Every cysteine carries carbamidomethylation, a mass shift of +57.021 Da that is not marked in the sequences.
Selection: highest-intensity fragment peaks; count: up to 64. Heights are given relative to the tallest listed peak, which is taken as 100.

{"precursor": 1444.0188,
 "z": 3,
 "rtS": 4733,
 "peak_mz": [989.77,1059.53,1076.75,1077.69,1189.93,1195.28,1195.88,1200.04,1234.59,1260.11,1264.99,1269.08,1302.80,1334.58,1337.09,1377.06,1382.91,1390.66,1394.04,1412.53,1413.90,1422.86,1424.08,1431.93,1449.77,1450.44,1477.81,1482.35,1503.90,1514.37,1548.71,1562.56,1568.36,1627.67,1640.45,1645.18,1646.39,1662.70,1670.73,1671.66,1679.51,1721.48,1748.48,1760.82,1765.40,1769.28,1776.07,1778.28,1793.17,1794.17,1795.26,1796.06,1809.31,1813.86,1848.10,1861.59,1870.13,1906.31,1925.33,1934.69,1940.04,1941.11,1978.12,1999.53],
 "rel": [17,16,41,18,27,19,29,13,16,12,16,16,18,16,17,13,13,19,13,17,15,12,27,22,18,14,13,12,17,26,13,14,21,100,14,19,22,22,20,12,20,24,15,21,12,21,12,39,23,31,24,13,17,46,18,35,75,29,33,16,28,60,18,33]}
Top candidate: TTDVTGIIHLPEGVEMVM(ox)PGDN(deam)TEMN(deam)VELISTIAIEEGTR
Est. probability: 0.40
Also possible: TTDVTGIIHLPEGVEM(ox)VMPGDN(deam)TEMN(deam)VELISTIAIEEGTR (0.25); TTDVTGIIHLPEGVEM(ox)VMPGDN(deam)TEMNVELISTIAIEEGTR selected as M+1 (0.10); another sequence or form (0.25)
Neutral mass: 4329.035 Da
What each peak is under the best match: 1627.67 = b30++, 1813.86 = b34++, 1076.75 = y10, 1778.28 = b33++, 1861.59 = b35-H2O++, 1999.53 = b37++, 1794.17 = b17 iso1, 1906.31 = y17, 1940.04 = b18, 1189.93 = y11, 1793.17 = b17, 1662.70 = b31-H2O++, 1431.93 = y13, 1077.69 = y10 iso1, 1302.80 = y12, 989.77 = y9, 1413.90 = y13-H2O, 1640.45 = y30++, 1562.56 = b29-H2O++, 1450.44 = b27++, 1765.40 = y32++

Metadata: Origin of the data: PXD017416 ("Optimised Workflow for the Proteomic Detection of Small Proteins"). Biological source: Bacillus subtilis subsp. subtilis str. 168. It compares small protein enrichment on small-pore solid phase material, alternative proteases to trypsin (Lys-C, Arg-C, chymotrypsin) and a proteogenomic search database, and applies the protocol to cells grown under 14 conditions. The sample: strain: 168 trp+; material: cells (intracellular proteins); extract: Arg-C digest; method: LTQ Orbitrap Elite, CID. Protein digestion was performed with trypsin. Fragmentation by CID. Fragment masses are of low resolution, good to about 0.5 m/z.